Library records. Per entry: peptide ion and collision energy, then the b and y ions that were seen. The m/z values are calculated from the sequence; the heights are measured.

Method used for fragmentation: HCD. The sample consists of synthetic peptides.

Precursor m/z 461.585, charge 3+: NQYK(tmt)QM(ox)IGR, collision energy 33
175.12 : 18% "y1"
232.14 : 25% "y2"
243.11 : 31% "b2"
345.22 : 34% "y3"
382.22 : 4% "b4^2"
406.17 : 8% "b3"
489.29 : 58% "y6^2"
492.26 : 21% "y4"
570.82 : 100% "y7^2"
620.32 : 21% "y5"
634.85 : 4% "y8^2"

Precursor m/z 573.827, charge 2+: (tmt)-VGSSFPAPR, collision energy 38
175.12 : 55% "y1"
272.17 : 50% "y2"
329.24 : 62% "b1"
343.21 : 5% "y3"
386.26 : 17% "b2"
440.26 : 40% "y4"
473.29 : 17% "b3"
560.32 : 69% "b4"
587.33 : 14% "y5"
674.36 : 7% "y6"
707.39 : 100% "b5"
761.39 : 7% "y7"
804.45 : 10% "b6"
818.42 : 57% "y8"
875.48 : 43% "b7"

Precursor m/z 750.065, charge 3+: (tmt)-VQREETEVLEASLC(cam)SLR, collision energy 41
175.12 : 83% "y1"
288.20 : 20% "y2"
307.20 : 10% "b3^2"
329.24 : 25% "b1"
375.24 : 14% "y3"
436.25 : 16% "b5^2"
457.30 : 11% "b2"
486.77 : 7% "b6^2"
535.27 : 19% "y4"
551.29 : 100% "b7^2"
600.82 : 56% "b8^2"
648.35 : 16% "y5"
657.37 : 54% "b9^2"
721.89 : 83% "b10^2"
735.38 : 44% "y6"
757.41 : 25% "b11^2"
800.92 : 21% "b12^2"
806.42 : 56% "y7"
935.46 : 43% "y8"
937.48 : 10% "b14^2"
1048.55 : 27% "y9"
1101.57 : 24% "b7"
1147.61 : 15% "y10"
1200.64 : 8% "b8"
1276.66 : 10% "y11"

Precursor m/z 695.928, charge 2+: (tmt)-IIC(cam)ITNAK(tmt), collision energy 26
343.25 : 87% "b1"
376.28 : 21% "y1"
447.31 : 13% "y2"
456.34 : 61% "b2"
561.36 : 20% "y3"
616.37 : 26% "b3"
662.40 : 53% "y4"
729.45 : 35% "b4"
775.49 : 26% "y5"
830.50 : 17% "b5"
935.52 : 66% "y6"
944.54 : 5% "b6"
1015.58 : 18% "b7"
1048.60 : 100% "y7"

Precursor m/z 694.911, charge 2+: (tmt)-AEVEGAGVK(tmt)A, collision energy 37
301.21 : 48% "b1"
430.25 : 100% "b2"
447.31 : 53% "y2"
529.32 : 42% "b3"
546.38 : 12% "y3"
603.40 : 42% "y4"
650.39 : 26% "b9^2"
658.36 : 56% "b4"
674.44 : 13% "y5"
715.38 : 28% "b5"
731.46 : 59% "y6"
786.42 : 33% "b6"
843.44 : 73% "b7"
860.50 : 53% "y7"
942.51 : 44% "b8"
959.57 : 42% "y8"
1088.61 : 17% "y9"

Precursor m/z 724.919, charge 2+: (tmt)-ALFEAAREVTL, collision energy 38
132.10 : 6% "y1"
233.15 : 36% "y2"
301.21 : 100% "b1"
414.29 : 63% "b2"
494.79 : 45% "b7^2"
559.31 : 42% "b8^2"
561.36 : 36% "b3"
608.85 : 29% "b9^2"
617.36 : 9% "y5"
659.37 : 30% "b10^2"
688.40 : 9% "y6"
690.40 : 67% "b4"
759.44 : 44% "y7"
761.44 : 51% "b5"
832.48 : 26% "b6"
888.48 : 20% "y8"
1035.55 : 42% "y9"
1117.62 : 2% "b8"
1148.63 : 35% "y10"
1216.69 : 2% "b9"

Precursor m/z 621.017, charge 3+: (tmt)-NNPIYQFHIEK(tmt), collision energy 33
344.21 : 7% "b1"
376.28 : 30% "y1"
378.23 : 47% "y4^2"
451.77 : 12% "y5^2"
458.26 : 47% "b2"
505.32 : 100% "y2"
555.31 : 10% "b3"
597.33 : 9% "y7^2"
618.40 : 86% "y3"
622.32 : 35% "b8^2"
668.39 : 56% "b4"
678.87 : 9% "b9^2"
702.40 : 6% "y9^2"
743.39 : 11% "b10^2"
755.46 : 37% "y4"
831.46 : 32% "b5"
902.53 : 16% "y5"
959.51 : 46% "b6"
1106.58 : 33% "b7"

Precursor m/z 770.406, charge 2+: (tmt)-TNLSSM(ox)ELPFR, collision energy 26
175.12 : 41% "y1"
322.19 : 2% "y2"
331.22 : 29% "b1"
419.24 : 38% "y3"
445.26 : 24% "b2"
532.32 : 100% "y4"
558.34 : 27% "b3"
645.38 : 17% "b4"
661.37 : 11% "y5"
732.41 : 10% "b5"
808.40 : 2% "y6"
879.44 : 5% "b6"
895.43 : 7% "y7"
982.47 : 13% "y8"
1008.49 : 48% "b7"
1095.55 : 7% "y9"
1121.57 : 49% "b8"
1209.59 : 15% "y10"
1365.69 : 10% "b10"

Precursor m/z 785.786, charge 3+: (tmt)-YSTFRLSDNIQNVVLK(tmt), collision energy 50
344.25 : 2% "y4^2"
376.28 : 100% "y1"
393.23 : 51% "b1"
401.27 : 7% "y5^2"
442.75 : 12% "b5^2"
480.27 : 48% "b2"
489.36 : 61% "y2"
542.80 : 4% "b7^2"
581.31 : 69% "b3"
588.43 : 26% "y3"
600.32 : 65% "b8^2"
657.34 : 32% "b9^2"
687.50 : 8% "y4"
713.88 : 6% "b10^2"
728.38 : 34% "b4"
777.91 : 11% "b11^2"
801.54 : 3% "y5"
834.93 : 6% "b12^2"
884.48 : 8% "b5"
1199.63 : 25% "b8"
1313.67 : 8% "b9"